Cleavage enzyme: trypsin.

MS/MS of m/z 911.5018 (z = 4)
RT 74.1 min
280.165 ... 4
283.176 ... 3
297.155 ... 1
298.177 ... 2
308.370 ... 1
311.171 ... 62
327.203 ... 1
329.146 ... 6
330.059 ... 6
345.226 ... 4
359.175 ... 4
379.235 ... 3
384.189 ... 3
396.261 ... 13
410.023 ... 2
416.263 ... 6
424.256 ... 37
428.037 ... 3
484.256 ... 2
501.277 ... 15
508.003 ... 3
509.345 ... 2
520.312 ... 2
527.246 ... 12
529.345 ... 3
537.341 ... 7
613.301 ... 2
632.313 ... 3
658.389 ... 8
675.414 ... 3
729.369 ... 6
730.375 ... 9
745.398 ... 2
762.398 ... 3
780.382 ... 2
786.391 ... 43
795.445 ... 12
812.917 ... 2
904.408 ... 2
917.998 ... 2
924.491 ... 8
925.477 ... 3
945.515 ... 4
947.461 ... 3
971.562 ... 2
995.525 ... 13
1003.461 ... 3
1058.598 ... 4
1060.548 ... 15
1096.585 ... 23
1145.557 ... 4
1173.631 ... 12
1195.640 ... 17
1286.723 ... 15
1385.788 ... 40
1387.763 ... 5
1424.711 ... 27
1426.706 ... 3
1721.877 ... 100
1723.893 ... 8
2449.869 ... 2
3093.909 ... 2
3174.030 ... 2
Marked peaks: 1721.877 -> y16 | 311.171 -> internal-VPN | 1385.788 -> b13 | 424.256 -> internal-IVPN | 1424.711 -> y13 | 1096.585 -> y10 | 1195.640 -> y11 | 1060.548 -> b10 | 1286.723 -> b12 | 995.525 -> y9 | 1173.631 -> b11 | 795.445 -> y7 | 527.246 -> internal-PTVND | 924.491 -> y8 | 658.389 -> y6 | 537.341 -> internal-PNVLI | 329.146 -> internal-VND | 416.263 -> y4 | 345.226 -> y3 | 280.165 -> internal-ISP-H2O | 529.345 -> y5 | 632.313 -> internal-PQAPTH | 947.461 -> b9 | 384.189 -> internal-SPQA | 762.398 -> y14 2+ | 812.917 -> y15 2+ | 917.998 -> y17 2+ | 298.177 -> internal-ISP | 297.155 -> internal-PQA | 327.203 -> internal-NVL
Candidates, best first:
1. DISPQAPTHILIVPNVLIPTVNDVTAEHELALGR [99%]
Modified residues: none
Error: -0.0 ppm
Cleavages seen: 19 of 33
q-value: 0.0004
Neutral mass: 3641.978 Da
Order taken from the database: D1-H9, P14-L17, N22-D23, L32-R34